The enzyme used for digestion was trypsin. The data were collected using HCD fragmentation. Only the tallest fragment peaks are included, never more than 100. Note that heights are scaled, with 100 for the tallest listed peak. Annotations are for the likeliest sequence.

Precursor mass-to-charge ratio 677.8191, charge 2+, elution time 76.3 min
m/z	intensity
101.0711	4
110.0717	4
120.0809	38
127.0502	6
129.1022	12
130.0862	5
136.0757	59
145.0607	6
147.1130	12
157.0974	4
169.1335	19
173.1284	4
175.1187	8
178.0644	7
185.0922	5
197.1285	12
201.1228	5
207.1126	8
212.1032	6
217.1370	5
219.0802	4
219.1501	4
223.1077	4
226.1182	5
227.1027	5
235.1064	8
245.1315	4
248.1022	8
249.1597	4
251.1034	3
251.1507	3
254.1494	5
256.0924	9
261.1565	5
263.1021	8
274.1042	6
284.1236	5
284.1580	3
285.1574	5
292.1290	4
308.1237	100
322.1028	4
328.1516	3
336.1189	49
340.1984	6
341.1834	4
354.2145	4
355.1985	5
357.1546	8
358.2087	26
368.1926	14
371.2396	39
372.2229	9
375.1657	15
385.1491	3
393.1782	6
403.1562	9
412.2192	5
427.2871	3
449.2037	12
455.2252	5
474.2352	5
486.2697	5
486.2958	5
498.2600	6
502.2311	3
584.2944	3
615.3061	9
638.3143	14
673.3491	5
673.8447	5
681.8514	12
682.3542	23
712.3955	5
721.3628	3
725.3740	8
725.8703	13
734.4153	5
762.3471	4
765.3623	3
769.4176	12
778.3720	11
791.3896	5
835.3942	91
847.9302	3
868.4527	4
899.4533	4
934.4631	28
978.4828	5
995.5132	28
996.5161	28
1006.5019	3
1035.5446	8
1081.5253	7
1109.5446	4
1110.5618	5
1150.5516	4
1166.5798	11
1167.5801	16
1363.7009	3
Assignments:
  175.1187 y1 +R
  371.2396 y3 +PV
  486.2697 y4 +D
  615.3061 y5 +E
  778.3720 y6 +Y
  835.3942 y7 +G
  934.4631 y8 +V
  1081.5253 y9 +F
  274.1042 b3 +EGS
  354.2145 y3-NH3
  1150.5516 y10-H2O
  256.0924 b3-H2O
  403.1562 b4-H2O
  502.2311 b5-H2O
  292.1290 internal-GSF
  449.2037 internal-VGYE
  120.0809 imm(F)
  136.0757 imm(Y)
Top candidate: EGSFVGYEDPVR
Conf.: secure, 99%
Not ruled out: none
Mass error: +2.6 ppm | Bond coverage: 8 of 11 | Observed mass: 1353.624 Da | Order not shown by the fragments: E1-S3, P10-V11